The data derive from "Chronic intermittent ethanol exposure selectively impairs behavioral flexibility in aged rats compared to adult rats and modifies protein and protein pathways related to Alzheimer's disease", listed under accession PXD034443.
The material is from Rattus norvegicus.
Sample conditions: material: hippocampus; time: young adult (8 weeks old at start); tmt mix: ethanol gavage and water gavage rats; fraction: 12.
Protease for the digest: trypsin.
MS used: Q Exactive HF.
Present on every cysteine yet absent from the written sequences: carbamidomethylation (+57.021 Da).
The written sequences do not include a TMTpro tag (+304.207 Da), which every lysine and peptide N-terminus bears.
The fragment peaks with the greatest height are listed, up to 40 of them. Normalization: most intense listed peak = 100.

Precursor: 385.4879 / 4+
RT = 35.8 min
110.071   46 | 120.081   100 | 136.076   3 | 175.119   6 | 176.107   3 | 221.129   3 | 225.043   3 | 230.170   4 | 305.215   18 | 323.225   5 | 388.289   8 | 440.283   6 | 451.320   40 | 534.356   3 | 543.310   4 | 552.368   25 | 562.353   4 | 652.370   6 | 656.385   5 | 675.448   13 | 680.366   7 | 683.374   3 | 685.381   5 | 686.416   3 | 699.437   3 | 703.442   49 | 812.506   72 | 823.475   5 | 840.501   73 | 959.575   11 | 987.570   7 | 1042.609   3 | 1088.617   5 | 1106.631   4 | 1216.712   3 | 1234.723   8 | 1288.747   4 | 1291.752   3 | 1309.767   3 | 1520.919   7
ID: RLEHFTK 98%
Calculated mass: 1537.9226 Da; Precursor error: -0.1 ppm; Explained intensity: 81%; Cleavages seen: 4 of 6; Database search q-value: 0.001; Neutral mass: 1537.922 Da; Stretches of unproven order: R1-E3
Peak labels:
110.071   46 imm. H | 120.081   100 imm. F | 136.076   3 ? | 175.119   6 ? | 176.107   3 ? | 221.129   3 ? | 225.043   3 ? | 230.170   4 ? | 305.215   18 cleaved tag | 323.225   5 ? | 388.289   8 ? | 440.283   6 ? | 451.320   40 y1 | 534.356   3 y2-H2O | 543.310   4 ? | 552.368   25 y2 | 562.353   4 ? | 652.370   6 ? | 656.385   5 ? | 675.448   13 a3 | 680.366   7 ? | 683.374   3 ? | 685.381   5 ? | 686.416   3 b3-NH3 | 699.437   3 y3 | 703.442   49 b3 | 812.506   72 a4 | 823.475   5 b4-NH3 | 840.501   73 b4 | 959.575   11 a5 | 987.570   7 b5 | 1042.609   3 ? | 1088.617   5 b6 | 1106.631   4 ? | 1216.712   3 ? | 1234.723   8 ? | 1288.747   4 ? | 1291.752   3 ? | 1309.767   3 ? | 1520.919   7 ?